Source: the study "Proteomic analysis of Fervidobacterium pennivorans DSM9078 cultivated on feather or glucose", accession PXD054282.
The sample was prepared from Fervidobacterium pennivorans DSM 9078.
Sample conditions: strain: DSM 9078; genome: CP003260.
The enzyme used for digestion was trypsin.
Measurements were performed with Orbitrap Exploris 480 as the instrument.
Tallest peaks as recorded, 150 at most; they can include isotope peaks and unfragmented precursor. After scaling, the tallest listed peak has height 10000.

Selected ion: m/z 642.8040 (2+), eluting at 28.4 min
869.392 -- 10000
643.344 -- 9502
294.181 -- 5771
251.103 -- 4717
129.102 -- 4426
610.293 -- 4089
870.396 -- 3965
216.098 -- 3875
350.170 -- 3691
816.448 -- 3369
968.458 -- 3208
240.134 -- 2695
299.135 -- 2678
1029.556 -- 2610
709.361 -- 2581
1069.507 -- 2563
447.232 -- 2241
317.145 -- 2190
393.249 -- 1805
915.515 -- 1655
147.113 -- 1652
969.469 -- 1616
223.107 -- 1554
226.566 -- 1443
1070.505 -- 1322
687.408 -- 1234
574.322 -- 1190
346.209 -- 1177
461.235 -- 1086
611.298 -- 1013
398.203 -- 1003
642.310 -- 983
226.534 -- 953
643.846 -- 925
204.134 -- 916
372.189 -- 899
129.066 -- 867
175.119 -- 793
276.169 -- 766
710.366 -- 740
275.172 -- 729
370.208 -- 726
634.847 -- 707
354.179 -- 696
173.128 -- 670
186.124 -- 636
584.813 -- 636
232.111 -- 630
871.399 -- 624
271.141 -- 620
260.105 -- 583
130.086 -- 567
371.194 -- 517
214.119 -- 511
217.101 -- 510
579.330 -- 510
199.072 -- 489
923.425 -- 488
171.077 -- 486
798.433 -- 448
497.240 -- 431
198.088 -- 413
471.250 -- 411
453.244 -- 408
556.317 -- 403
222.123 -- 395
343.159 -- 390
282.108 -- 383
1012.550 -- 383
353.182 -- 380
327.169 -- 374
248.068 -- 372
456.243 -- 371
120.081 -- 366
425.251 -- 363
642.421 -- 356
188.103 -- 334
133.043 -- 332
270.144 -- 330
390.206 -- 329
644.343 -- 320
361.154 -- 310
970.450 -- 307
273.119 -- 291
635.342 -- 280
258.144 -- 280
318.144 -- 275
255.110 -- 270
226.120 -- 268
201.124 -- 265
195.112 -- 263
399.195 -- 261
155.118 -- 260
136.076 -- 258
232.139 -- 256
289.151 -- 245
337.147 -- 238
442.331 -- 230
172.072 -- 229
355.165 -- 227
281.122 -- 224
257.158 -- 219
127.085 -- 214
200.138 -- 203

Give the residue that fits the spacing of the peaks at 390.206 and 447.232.
The gap equals 57.026 and corresponds to glycine (G), which has a residue mass of 57.021.

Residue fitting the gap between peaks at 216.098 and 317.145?
Subtraction gives 101.047, which matches the residue mass of threonine (T) (101.048).

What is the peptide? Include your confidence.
{"TNTVC[Carbamidomethyl]VYGGTGR": 0.99}

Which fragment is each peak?
133.043 imm C(cam) | 136.076 imm Y | 175.119 y1 | 188.103 a2 | 198.088 b2-18 | 199.072 b2-17 | 216.098 b2 | 217.101 b2 iso1 | 232.139 y2 | 273.119 internal GGTG | 289.151 a3 | 299.135 b3-18 | 317.145 b3 | 361.154 internal TVC[Carbamidomethyl] | 390.206 y4 | 398.203 b4-18 | 447.232 y5 | 610.293 y6 | 611.298 y6 iso1 | 709.361 y7 | 710.366 y7 iso1 | 869.392 y8 | 870.396 y8 iso1 | 871.399 y8 iso2 | 968.458 y9 | 969.469 y9 iso1 | 1069.507 y10 | 1070.505 y10 iso1

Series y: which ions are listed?
y1, y2, y4, y5, y6, y7, y8, y9 and y10.

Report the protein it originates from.
Succinyl-CoA synthetase, alpha subunit (Ferpe_0306, H9UAA4), residues 5 to 16.

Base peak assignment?
That's y8 at m/z 869.392, in other words the last 8 residues (CVYGGTGR), charge 1+.